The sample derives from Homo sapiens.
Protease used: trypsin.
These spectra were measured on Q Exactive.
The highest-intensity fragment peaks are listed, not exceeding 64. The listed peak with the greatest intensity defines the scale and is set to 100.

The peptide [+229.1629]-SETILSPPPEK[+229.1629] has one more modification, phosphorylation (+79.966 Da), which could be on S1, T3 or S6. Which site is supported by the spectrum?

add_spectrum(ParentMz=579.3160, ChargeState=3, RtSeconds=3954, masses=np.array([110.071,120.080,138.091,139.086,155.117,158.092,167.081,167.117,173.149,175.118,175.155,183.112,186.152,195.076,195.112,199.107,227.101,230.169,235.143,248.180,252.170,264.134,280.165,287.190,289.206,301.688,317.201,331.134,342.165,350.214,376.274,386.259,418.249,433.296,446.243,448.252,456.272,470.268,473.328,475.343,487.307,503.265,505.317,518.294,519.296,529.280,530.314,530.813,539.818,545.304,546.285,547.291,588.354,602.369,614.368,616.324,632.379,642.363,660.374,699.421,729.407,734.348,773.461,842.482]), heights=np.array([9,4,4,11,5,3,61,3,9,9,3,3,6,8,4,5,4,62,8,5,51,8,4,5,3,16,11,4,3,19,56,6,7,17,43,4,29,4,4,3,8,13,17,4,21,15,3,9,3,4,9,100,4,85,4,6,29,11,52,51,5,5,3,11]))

On the basis of b3 at 547.291, b4 at 660.374 and b5 at 773.461, the site that fits is S6, not T3. There is a fit between b2 at 446.243, b3 at 547.291 and b4 at 660.374 and S6, and none between b2 at 446.243, b3 at 547.291 and b4 at 660.374 and S1. Position of the modification: S6. Written out: [+229.1629]-SETILS[+79.9663]PPPEK[+229.1629].

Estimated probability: 99%
Labelled peaks: 167.117 (internal-PP-CO), 195.112 (internal-PP), 199.107 (internal-PE-CO), 227.101 (internal-PE), 230.169 (intact tag), 289.206 (a1), 301.688 (y3 2+), 317.201 (b1), 350.214 (y4 2+), 376.274 (y1), 418.249 (a2), 446.243 (b2), 487.307 (y2-H2O), 505.317 (y2), 519.296 (a3), 529.280 (b3-H2O), 547.291 (b3), 602.369 (y3), 632.379 (a4), 642.363 (b4-H2O), 660.374 (b4), 699.421 (y4), 773.461 (b5), 842.482 (b6-H3PO4)